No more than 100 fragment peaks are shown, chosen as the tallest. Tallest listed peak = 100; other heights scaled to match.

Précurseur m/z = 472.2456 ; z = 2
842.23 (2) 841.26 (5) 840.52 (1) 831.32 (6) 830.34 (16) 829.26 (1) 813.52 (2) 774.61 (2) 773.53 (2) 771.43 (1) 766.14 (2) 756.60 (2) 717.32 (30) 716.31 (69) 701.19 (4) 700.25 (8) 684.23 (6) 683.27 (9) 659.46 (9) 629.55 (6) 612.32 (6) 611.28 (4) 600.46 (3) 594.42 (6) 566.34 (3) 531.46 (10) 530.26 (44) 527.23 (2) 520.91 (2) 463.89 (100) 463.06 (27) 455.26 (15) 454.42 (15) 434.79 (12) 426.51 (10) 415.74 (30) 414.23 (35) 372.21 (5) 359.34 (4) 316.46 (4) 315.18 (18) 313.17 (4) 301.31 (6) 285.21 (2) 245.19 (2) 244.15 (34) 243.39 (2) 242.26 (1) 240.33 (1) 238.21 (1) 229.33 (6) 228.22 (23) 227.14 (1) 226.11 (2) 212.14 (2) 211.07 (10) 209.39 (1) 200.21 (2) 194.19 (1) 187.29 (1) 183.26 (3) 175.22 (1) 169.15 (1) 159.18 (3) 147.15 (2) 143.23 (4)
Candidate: LNE[Carbamidomethyl]SQAPK
Match confidence: 75%
Other contenders: anything else (confidence 25%)
Observed mass: 942.477 Da
What each peak is: b2-17 at 211.07 | y2-18 at 226.11 | b2 at 228.22 | y2 at 244.15 | y3 at 315.18 | b3 at 414.23 | y7^2+ at 415.74 | precursor-18^2+ at 463.06 | y5 at 530.26 | y5 13C at 531.46 | b5-18 at 611.28 | b5-17 at 612.32 | b6-17 at 683.27 | b6 at 700.25 | b6 13C at 701.19 | y6 at 716.31 | y6 13C at 717.32 | y7 at 830.34 | y7 13C at 831.32

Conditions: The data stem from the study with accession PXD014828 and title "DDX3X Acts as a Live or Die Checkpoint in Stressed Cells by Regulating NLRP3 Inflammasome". The analysed material came from Mus musculus. Protease: trypsin. Run on Q Exactive. Fragment m/z values are accurate only to about 0.5.